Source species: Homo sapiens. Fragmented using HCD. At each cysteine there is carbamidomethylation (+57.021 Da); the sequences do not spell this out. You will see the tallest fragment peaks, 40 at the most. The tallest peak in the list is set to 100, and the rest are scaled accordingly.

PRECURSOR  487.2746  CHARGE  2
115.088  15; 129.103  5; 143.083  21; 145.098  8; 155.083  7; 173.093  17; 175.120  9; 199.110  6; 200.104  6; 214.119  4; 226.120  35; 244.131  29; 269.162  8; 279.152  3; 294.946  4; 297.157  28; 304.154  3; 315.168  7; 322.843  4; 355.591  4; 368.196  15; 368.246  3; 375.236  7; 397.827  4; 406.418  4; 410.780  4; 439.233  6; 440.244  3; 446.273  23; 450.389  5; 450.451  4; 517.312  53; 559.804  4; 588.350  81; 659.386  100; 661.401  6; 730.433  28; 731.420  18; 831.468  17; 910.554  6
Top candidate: AATAAAAASIR (near certain, 99%)
Formula: C40H72N14O14
Calculated monoisotopic mass: 972.5352 Da
Error: -0.6 ppm
Share of listed intensity explained: 83%
Taxon: Homo sapiens
Fragment assignments:
115.088  15 a2+; 129.103  5 ?; 143.083  21 b2+; 145.098  8 int. AT-CO; 155.083  7 int. AT-H2O; 173.093  17 int. AT; 175.120  9 y1+; 199.110  6 ?; 200.104  6 ?; 214.119  4 int. AAA; 226.120  35 b3-H2O+; 244.131  29 b3+; 269.162  8 ?; 279.152  3 ?; 294.946  4 ?; 297.157  28 b4-H2O+; 304.154  3 ?; 315.168  7 b4+; 322.843  4 ?; 355.591  4 ?; 368.196  15 b5-H2O+; 368.246  3 ?; 375.236  7 y3+; 397.827  4 ?; 406.418  4 ?; 410.780  4 ?; 439.233  6 b6-H2O+; 440.244  3 ?; 446.273  23 y4+; 450.389  5 ?; 450.451  4 ?; 517.312  53 y5+; 559.804  4 ?; 588.350  81 y6+; 659.386  100 y7+; 661.401  6 ?; 730.433  28 y8+; 731.420  18 ?; 831.468  17 y9+; 910.554  6 ?